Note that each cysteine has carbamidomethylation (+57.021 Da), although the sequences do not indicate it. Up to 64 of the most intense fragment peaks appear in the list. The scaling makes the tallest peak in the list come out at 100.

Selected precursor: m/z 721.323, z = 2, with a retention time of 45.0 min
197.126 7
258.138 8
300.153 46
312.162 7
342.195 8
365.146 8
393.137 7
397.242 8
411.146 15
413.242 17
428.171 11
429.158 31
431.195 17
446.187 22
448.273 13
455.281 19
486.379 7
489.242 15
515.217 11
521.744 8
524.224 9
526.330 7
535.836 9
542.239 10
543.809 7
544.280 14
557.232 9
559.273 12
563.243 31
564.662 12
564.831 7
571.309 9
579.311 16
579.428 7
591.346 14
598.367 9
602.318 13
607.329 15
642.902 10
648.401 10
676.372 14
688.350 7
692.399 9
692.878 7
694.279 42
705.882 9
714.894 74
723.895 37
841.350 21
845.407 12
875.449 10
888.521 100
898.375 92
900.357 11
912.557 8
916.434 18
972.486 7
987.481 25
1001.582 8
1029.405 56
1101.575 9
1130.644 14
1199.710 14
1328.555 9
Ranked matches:
- IDALMGFMGSEDR (prob. 99%)
Theoretical neutral mass: 1440.6377 Da; Intensity explained: 32%; Bonds covered: 7 of 12; Species: Caulobacter vibrioides; Neutral mass: 1440.631 Da; Residues the ladder does not order: D2-A3, G9-R13
Marked peaks: {"b3+": 300.153, "b4+": 413.242, "int. DALM": 431.195, "y9++": 515.217, "b5+": 544.280, "y5+": 563.243, "y6+": 694.279, "y7+": 841.350, "y8+": 898.375, "y9+": 1029.405, "y12+": 1328.555}

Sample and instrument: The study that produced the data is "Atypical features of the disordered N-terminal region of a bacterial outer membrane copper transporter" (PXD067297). organism=Caulobacter vibrioides NA1000. The sample: strain: NA1000; medium: PYE. The digesting enzyme was trypsin. Run on timsTOF Pro.